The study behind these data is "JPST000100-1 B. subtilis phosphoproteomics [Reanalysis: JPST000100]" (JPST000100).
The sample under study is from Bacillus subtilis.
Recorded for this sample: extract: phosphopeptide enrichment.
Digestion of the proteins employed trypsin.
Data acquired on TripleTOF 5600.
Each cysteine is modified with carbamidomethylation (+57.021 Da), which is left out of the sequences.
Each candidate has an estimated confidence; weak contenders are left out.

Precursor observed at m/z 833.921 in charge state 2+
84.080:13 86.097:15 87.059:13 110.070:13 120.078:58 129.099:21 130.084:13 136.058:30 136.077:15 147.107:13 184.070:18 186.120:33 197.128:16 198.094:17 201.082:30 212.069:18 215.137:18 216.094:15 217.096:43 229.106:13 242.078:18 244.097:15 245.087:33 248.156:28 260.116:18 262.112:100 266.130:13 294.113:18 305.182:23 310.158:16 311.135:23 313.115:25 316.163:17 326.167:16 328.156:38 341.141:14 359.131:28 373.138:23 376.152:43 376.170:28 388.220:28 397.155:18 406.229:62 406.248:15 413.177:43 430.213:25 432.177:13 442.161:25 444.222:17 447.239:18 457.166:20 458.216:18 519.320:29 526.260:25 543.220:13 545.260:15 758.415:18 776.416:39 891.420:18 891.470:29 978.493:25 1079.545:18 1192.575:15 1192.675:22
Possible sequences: {"FNNVLTSN[Deamidated]GAEITGTK": "50%"}
Observed mass: 1665.827 Da
Labelled peaks:
- 84.08: imm(K-NH3)
- 86.10: imm(L/I)
- 120.08: imm(F)
- 130.08: y1-NH3
- 248.16: y2
- 305.18: y3
- 359.13: b3-NH3
- 373.14: int N[Deamidated]GAE
- 388.22: y4-H2O
- 406.23: y4
- 519.32: y5
- 758.42: y8-H2O
- 776.42: y8
- 891.42: b8
- 978.49: y10